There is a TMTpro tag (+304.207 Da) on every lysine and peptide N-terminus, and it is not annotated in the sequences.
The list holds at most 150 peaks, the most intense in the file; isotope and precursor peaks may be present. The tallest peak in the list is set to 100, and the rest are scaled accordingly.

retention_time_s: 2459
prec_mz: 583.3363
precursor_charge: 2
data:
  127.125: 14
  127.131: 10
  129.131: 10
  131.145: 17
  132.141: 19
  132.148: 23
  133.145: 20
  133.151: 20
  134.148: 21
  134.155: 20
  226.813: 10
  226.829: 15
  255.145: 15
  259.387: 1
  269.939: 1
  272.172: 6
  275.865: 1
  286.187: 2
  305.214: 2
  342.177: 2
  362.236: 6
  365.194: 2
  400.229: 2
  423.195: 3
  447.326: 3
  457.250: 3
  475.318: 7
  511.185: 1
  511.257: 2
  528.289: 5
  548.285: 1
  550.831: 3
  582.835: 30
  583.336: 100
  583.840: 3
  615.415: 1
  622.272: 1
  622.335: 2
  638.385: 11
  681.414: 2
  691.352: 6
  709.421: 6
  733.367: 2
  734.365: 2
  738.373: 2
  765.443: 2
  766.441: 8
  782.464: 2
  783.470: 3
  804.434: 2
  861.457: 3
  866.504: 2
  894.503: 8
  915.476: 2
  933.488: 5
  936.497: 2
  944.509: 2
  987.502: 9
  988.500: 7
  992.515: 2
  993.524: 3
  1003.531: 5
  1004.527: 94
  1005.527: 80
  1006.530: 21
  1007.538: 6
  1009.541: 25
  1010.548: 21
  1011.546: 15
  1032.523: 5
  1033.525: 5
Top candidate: GIYAGQPR (very high, 99%)
Chemical formula: C46[13C]7H85N13[15N]2O14; Precursor mass error: +0.4 ppm; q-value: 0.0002; Order taken from the database: P7-R8
Peak labels:
precursor²⁺ 583.336
tag reporter 132.148
tag reporter 134.148
tag reporter 134.155
tag reporter 133.151
tag reporter 133.145
tag reporter 132.141
tag reporter 131.145
y2-NH3 255.145
tag reporter 127.125
b3 638.385
tag reporter 127.131
tag reporter 129.131
b5 766.441
b6 894.503
b2 475.318
y2 272.172
y6 691.352
b1 362.236
b4 709.421
y5 528.289
y4 457.250
precursor²⁺+i 583.840
a2 447.326
whole tag 305.214
y7 804.434
a6 866.504
y3 400.229
y5-NH3 511.257

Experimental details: Digestion enzyme: trypsin. The peptides were measured on Orbitrap Fusion Lumos.